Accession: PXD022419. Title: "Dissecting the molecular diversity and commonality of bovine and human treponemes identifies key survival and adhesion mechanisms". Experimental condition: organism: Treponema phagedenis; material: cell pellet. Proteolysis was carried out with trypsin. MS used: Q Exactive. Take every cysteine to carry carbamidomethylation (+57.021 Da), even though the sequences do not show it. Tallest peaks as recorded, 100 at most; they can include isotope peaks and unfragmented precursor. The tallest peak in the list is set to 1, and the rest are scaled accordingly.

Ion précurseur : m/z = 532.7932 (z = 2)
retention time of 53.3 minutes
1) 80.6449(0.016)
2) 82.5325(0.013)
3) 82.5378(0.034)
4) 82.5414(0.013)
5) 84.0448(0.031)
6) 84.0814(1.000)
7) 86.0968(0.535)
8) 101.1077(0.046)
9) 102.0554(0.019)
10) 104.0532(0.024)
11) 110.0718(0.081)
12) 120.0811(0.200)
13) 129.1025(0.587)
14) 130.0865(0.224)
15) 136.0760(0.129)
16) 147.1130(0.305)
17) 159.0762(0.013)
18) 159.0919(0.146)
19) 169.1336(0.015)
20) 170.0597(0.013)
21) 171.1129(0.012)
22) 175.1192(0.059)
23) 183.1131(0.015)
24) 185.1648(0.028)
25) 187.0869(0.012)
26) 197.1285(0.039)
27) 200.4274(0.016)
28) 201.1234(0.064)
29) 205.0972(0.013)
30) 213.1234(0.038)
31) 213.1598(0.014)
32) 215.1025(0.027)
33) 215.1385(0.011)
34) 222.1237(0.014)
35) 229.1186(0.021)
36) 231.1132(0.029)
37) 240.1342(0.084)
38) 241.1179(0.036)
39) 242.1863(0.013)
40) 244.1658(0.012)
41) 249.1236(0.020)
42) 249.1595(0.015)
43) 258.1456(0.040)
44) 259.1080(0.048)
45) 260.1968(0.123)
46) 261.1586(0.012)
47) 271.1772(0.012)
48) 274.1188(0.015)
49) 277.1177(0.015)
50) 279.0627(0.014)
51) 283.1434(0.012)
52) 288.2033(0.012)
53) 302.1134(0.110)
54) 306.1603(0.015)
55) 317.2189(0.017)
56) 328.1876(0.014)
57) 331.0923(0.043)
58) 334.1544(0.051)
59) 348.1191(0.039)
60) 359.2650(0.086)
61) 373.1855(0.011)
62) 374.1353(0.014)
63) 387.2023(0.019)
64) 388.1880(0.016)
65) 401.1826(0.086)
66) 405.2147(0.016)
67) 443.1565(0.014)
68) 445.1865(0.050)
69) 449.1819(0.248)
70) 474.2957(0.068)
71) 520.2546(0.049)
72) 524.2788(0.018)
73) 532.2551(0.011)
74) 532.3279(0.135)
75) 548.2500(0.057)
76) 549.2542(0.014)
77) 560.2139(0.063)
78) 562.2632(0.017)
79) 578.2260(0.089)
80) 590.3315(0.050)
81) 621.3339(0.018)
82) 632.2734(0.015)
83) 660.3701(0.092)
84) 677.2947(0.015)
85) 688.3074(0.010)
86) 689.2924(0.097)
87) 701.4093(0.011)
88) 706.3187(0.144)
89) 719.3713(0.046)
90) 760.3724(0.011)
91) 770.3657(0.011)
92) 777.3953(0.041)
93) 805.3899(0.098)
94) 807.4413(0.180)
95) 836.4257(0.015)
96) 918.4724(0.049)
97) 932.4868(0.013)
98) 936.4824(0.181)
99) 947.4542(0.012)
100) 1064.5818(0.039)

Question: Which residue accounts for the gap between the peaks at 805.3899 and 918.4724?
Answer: The separation is 113.0825, consistent with leucine or isoleucine (L/I) at residue mass 113.0841.

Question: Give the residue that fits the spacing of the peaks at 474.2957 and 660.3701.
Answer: The peaks are 186.0744 apart, matching tryptophan (W) with residue mass 186.0793.

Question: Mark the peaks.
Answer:
84.0448 → E-18 immonium
84.0814 → K-17 immonium
86.0968 → L/I immonium
101.1077 → a1
102.0554 → E immonium
120.0811 → F immonium
129.1025 → y1-18
130.0865 → y1-17
147.1130 → y1
159.0919 → W immonium
185.1648 → internal VL-28
213.1598 → internal VL
215.1025 → internal DV
240.1342 → b2-18
241.1179 → b2-17
242.1863 → y2-18
249.1236 → internal EF-28
258.1456 → b2
259.1080 → internal EF-18
260.1968 → y2
274.1188 → internal WD-28
277.1177 → internal EF
302.1134 → internal WD
306.1603 → internal FW-28
328.1876 → internal DVL
334.1544 → internal FW
359.2650 → y3
387.2023 → b3-18
388.1880 → b3-17
401.1826 → internal WDV
405.2147 → b3
449.1819 → internal FWD
474.2957 → y4
524.2788 → precursor-17(2+)
548.2500 → internal FWDV
549.2542 → internal FWDV+i
578.2260 → internal EFWD
660.3701 → y5
688.3074 → b5-18
689.2924 → b5-17
706.3187 → b5
777.3953 → a6
805.3899 → b6
807.4413 → y6
918.4724 → b7
936.4824 → y7
1064.5818 → precursor

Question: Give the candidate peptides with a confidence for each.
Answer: KEFWDVLK, 0.99

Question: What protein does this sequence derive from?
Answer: SMC-Scp complex subunit ScpB (scpB, A0A0B7GU06, Treponema phagedenis), residues 68 to 75.

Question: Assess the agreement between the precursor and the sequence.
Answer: The theoretical m/z is 532.7924, which gives an error of +1.5 ppm.